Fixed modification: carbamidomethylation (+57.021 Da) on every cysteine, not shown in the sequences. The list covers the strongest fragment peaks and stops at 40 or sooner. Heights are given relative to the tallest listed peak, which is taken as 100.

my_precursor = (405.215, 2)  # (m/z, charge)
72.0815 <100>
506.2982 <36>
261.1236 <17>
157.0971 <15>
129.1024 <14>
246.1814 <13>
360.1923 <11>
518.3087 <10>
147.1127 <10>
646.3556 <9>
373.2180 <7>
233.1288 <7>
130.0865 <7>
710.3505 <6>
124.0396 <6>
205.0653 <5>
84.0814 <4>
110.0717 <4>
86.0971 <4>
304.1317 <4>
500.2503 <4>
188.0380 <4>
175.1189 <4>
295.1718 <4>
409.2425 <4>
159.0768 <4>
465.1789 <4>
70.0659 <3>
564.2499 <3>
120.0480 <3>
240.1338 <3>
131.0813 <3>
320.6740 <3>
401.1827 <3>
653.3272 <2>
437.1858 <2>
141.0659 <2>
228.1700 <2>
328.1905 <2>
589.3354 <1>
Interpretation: VGM(ox)PYVK
Reliability: almost certain
Alternative assignments: nothing close
PTMs: oxidation on M3
Calculated mass: 808.4153 Da
Share of listed intensity explained: 85%
Bonds covered: 6 of 6
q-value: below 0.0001
Residues whose order the peaks leave open: none
Assignments:
72.0815 <100> immonium V
506.2982 <36> y4
261.1236 <17> internal PY
157.0971 <15> b2
129.1024 <14> a2
246.1814 <13> y2
360.1923 <11> internal PYV
518.3087 <10> unassigned
147.1127 <10> y1
646.3556 <9> y6-CH4SO
373.2180 <7> p-CH4SO++
233.1288 <7> internal PY-CO
130.0865 <7> y1-NH3
710.3505 <6> y6
124.0396 <6> unassigned
205.0653 <5> internal GM(ox)
84.0814 <4> immonium K-NH3
110.0717 <4> unassigned
86.0971 <4> unassigned
304.1317 <4> b3
500.2503 <4> b5-CH4SO
188.0380 <4> unassigned
175.1189 <4> unassigned
295.1718 <4> unassigned
409.2425 <4> y3
159.0768 <4> unassigned
465.1789 <4> internal GM(ox)PY
70.0659 <3> immonium P
564.2499 <3> b5
120.0480 <3> unassigned
240.1338 <3> b3-CH4SO
131.0813 <3> unassigned
320.6740 <3> unassigned
401.1827 <3> b4
653.3272 <2> y5
437.1858 <2> unassigned
141.0659 <2> unassigned
228.1700 <2> y2-H2O
328.1905 <2> unassigned
589.3354 <1> y5-CH4SO

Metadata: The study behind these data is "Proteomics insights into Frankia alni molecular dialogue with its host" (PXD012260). Source species: Frankia alni ACN14a. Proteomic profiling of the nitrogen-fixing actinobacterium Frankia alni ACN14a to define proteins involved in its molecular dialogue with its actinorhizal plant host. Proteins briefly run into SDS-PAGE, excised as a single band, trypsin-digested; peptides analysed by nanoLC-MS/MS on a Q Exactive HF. The sample: strain: ACN14a. Proteins were cut into peptides with trypsin.